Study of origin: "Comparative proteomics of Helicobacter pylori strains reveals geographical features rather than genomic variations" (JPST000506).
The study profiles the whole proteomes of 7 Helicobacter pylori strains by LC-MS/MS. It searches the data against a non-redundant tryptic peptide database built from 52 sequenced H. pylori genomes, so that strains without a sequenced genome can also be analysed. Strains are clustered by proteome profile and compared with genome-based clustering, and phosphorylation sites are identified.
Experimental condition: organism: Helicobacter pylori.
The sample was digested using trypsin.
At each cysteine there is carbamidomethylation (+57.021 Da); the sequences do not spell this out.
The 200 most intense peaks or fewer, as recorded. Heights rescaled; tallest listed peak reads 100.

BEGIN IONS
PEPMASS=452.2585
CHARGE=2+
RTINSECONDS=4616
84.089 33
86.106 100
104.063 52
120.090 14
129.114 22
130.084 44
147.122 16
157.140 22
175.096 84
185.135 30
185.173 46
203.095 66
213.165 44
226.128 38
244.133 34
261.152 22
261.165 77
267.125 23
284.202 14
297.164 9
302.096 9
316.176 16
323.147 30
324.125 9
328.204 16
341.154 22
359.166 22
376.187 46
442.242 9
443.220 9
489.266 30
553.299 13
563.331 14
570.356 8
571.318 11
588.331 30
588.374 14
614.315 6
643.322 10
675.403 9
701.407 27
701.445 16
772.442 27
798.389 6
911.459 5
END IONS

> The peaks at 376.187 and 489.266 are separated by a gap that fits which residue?
Gap: 113.079 | Match: leucine or isoleucine (L/I) | Residue mass: 113.084

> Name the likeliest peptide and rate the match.
MAIVLDNK
Confidence: firm, 99%

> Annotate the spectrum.
mz,ion
261.152,y2
376.187,y3
489.266,y4
588.331,y5
701.407,y6
772.442,y7
316.176,b3
643.322,b6
130.084,y1-NH3
244.133,y2-NH3
359.166,y3-NH3
571.318,y5-NH3
175.096,a2

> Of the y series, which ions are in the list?
y2, y3, y4, y5, y6 and y7.

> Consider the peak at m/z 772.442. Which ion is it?
The peak at m/z 772.442 is assigned to y7, which represents the last 7 residues (AIVLDNK), charge 1+.

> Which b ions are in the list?
b3 and b6.